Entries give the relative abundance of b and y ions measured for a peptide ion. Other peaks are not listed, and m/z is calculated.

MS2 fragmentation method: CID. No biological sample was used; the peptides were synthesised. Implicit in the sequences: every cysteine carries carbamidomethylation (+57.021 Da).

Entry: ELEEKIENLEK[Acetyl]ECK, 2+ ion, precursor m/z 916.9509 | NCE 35
[
307.143 ... 10.0 "y2"
372.177 ... 2.0 "b3"
436.186 ... 5.0 "y3"
501.219 ... 7.0 "b4"
606.292 ... 41.0 "y4"
614.309 ... 1.0 "b10++"
629.314 ... 6.0 "b5"
666.845 ... 19.0 "y10++"
699.362 ... 2.0 "b11++"
731.366 ... 35.0 "y11++"
735.334 ... 30.0 "y5"
742.398 ... 27.0 "b6"
763.883 ... 1.0 "b12++"
795.888 ... 15.0 "y12++"
843.898 ... 2.0 "b13++"
848.418 ... 21.0 "y6"
852.430 ... 23.0 "y13++"
871.441 ... 21.0 "b7"
962.461 ... 49.0 "y7"
985.484 ... 7.0 "b8"
1091.504 ... 100.0 "y8"
1098.568 ... 9.0 "b9"
1204.588 ... 79.0 "y9"
1227.610 ... 12.0 "b10"
1332.683 ... 20.0 "y10"
1397.716 ... 9.0 "b11"
1461.725 ... 8.0 "y11"
1526.758 ... 14.0 "b12"
1590.768 ... 3.0 "y12"
1686.789 ... 4.0 "b13"
]

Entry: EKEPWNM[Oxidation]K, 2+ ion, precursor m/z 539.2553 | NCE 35
[
387.187 ... 30.4 "b3"
408.191 ... 4.3 "y3"
474.734 ... 17.4 "y7++"
691.323 ... 100.0 "y5"
820.366 ... 34.8 "y6"
]

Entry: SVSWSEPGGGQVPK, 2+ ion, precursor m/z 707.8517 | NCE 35
[
244.166 ... 10.0 "y2"
274.140 ... 4.0 "b3"
343.234 ... 3.0 "y3"
460.219 ... 2.0 "b4"
528.314 ... 2.0 "y5"
547.251 ... 3.0 "b5"
571.285 ... 9.0 "y11++"
585.336 ... 2.0 "y6"
614.801 ... 38.0 "y12++"
642.357 ... 2.0 "y7"
664.336 ... 1.0 "y13++"
676.294 ... 18.0 "b6"
739.410 ... 100.0 "y8"
830.368 ... 1.0 "b8"
868.452 ... 17.0 "y9"
887.389 ... 1.0 "b9"
955.484 ... 34.0 "y10"
1072.469 ... 4.0 "b11"
1141.564 ... 4.0 "y11"
1171.538 ... 27.0 "b12"
1228.596 ... 5.0 "y12"
]

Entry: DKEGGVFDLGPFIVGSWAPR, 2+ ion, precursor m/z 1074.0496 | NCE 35
[
343.209 ... 4.0 "y3"
373.172 ... 2.0 "b3"
430.193 ... 2.0 "b4"
487.215 ... 4.0 "b5"
529.288 ... 5.0 "y4"
558.272 ... 2.0 "b11++"
586.283 ... 11.0 "b6"
616.320 ... 6.0 "y5"
673.342 ... 37.0 "y6"
688.348 ... 1.0 "b13++"
733.352 ... 12.0 "b7"
772.410 ... 31.0 "y7"
830.946 ... 7.0 "y15++"
848.378 ... 46.0 "b8"
859.457 ... 2.0 "y16++"
885.494 ... 12.0 "y8"
887.967 ... 3.0 "y17++"
902.949 ... 1.0 "b17++"
938.467 ... 3.0 "b18++"
952.489 ... 3.0 "y18++"
961.463 ... 26.0 "b9"
986.994 ... 1.0 "b19++"
1016.536 ... 28.0 "y19++"
1018.484 ... 16.0 "b10"
1032.562 ... 3.0 "y9"
1129.615 ... 48.0 "y10"
1186.637 ... 100.0 "y11"
1262.605 ... 9.0 "b12"
1299.721 ... 89.0 "y12"
1375.689 ... 14.0 "b13"
1414.748 ... 34.0 "y13"
1474.758 ... 18.0 "b14"
1531.779 ... 3.0 "b15"
1561.816 ... 43.0 "y14"
1618.811 ... 3.0 "b16"
1660.885 ... 4.0 "y15"
1717.906 ... 4.0 "y16"
1774.927 ... 10.0 "y17"
1804.891 ... 4.0 "b17"
1875.928 ... 7.0 "b18"
1903.970 ... 2.0 "y18"
1972.980 ... 2.0 "b19"
]

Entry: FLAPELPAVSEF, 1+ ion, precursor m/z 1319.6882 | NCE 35
[
558.292 ... 2.0 "b5"
649.319 ... 66.0 "y6"
671.376 ... 14.0 "b6"
762.403 ... 14.0 "y7"
768.429 ... 2.0 "b7"
839.466 ... 9.0 "b8"
891.446 ... 1.0 "y8"
938.535 ... 70.0 "b9"
988.499 ... 100.0 "y9"
1025.567 ... 16.0 "b10"
1059.536 ... 39.0 "y10"
1154.609 ... 48.0 "b11"
1172.620 ... 4.0 "y11"
]

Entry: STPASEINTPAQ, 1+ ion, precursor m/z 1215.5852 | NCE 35
[
416.214 ... 3.0 "y4"
530.257 ... 8.0 "y5"
573.251 ... 2.0 "b6"
643.341 ... 3.0 "y6"
686.336 ... 5.0 "b7"
772.384 ... 3.0 "y7"
800.378 ... 10.0 "b8"
859.416 ... 4.0 "y8"
901.426 ... 100.0 "b9"
998.479 ... 2.0 "b10"
1027.505 ... 80.0 "y10"
1069.516 ... 24.0 "b11"
]

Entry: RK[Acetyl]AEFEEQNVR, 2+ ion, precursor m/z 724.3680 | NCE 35
[
274.187 ... 6.0 "y2"
327.214 ... 7.0 "b2"
337.685 ... 1.0 "b5++"
388.230 ... 5.0 "y3"
398.251 ... 9.0 "b3"
466.727 ... 7.0 "b7++"
516.289 ... 79.0 "y4"
527.294 ... 53.0 "b4"
530.757 ... 5.0 "b8++"
587.778 ... 10.0 "b9++"
637.312 ... 12.0 "b10++"
645.331 ... 76.0 "y5"
646.318 ... 16.0 "y10++"
674.362 ... 29.0 "b5"
774.374 ... 8.0 "y6"
803.405 ... 100.0 "b6"
921.442 ... 65.0 "y7"
932.447 ... 100.0 "b7"
1050.485 ... 15.0 "y8"
1060.506 ... 32.0 "b8"
1121.522 ... 44.0 "y9"
1174.549 ... 33.0 "b9"
1273.617 ... 34.0 "b10"
1291.628 ... 47.0 "y10"
]